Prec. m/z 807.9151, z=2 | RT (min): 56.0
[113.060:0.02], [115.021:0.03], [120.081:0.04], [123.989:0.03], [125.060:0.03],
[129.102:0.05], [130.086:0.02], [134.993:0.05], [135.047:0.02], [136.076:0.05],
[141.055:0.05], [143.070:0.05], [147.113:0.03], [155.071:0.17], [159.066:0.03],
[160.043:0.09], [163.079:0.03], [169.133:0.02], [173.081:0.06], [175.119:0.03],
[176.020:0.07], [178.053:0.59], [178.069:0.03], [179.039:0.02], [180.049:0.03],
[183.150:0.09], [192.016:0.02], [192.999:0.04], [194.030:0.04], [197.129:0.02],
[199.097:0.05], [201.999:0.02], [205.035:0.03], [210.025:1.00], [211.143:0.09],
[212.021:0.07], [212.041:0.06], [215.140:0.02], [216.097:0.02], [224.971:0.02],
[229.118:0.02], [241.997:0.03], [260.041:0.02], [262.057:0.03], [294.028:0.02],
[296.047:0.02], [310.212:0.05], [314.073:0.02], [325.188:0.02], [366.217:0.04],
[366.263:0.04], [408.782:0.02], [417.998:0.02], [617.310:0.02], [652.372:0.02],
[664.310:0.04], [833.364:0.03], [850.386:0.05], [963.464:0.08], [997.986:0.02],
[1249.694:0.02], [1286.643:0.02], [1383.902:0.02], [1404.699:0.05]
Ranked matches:
* PLVENVLWNGNMTK, probability 80%
* anything else, probability 20%
Marked peaks: y1 147.113 | y6 664.310 | y7 850.386 | y8 963.464 | y12 1404.699 | b2 211.143 | b3 310.212 | b6 652.372 | y1-18 129.102 | y1-17 130.086 | y7-17 833.364 | a2 183.150

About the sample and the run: Derived from Arabidopsis thaliana. Sample conditions: strain: Col-0; material: seedlings; time: 2 weeks old. The sample was digested using trypsin. Fragmentation was carried out by HCD, with Q Exactive as the instrument.